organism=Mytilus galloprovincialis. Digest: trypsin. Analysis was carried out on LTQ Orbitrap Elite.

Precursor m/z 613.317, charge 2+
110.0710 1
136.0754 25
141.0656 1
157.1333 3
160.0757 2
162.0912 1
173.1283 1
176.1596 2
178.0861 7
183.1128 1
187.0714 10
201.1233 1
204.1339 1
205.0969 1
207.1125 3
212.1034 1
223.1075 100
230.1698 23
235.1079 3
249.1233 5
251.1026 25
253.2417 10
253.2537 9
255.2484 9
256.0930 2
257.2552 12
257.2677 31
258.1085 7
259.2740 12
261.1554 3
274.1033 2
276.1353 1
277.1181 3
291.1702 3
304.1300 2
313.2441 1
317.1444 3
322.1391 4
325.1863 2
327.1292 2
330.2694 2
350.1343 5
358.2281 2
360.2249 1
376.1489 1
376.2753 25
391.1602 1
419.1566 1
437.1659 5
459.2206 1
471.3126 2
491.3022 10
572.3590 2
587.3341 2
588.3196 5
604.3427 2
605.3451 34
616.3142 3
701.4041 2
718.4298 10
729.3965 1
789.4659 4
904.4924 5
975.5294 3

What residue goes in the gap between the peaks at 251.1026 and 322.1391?
The separation is 71.0365, consistent with alanine (A) at residue mass 71.0371.

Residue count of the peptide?
Number of residues: 9.

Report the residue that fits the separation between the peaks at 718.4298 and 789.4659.
Difference 71.0361, in line with alanine (A) (residue mass 71.0371).

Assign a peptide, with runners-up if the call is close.
1. SYADAINDK(tmt)	99%

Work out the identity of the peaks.
136.0754 [imm(Y)], 187.0714 [internal-AD], 207.1125 [internal-YA-CO], 223.1075 [a2], 230.1698 [whole tag], 235.1079 [internal-YA], 251.1026 [b2], 258.1085 [internal-ADA], 304.1300 [b3-H2O], 322.1391 [b3], 350.1343 [internal-YAD], 376.2753 [y1], 419.1566 [b4-H2O], 437.1659 [b4], 491.3022 [y2], 587.3341 [y3-H2O], 588.3196 [y3-NH3], 605.3451 [y3], 701.4041 [y4-NH3], 718.4298 [y4], 789.4659 [y5], 904.4924 [y6], 975.5294 [y7]

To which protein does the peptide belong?
VWFD domain-containing protein (MGAL_10B092382A, A0A8B6HNF8), residues 2320 to 2328 (shared; other genes: 1).

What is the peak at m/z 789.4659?
The identity of the m/z 789.4659 peak is y5: the last 5 residues (AINDK), charge 1+.

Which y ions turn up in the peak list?
y1, y2, y3, y4, y5, y6 and y7.

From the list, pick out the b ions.
b2, b3 and b4.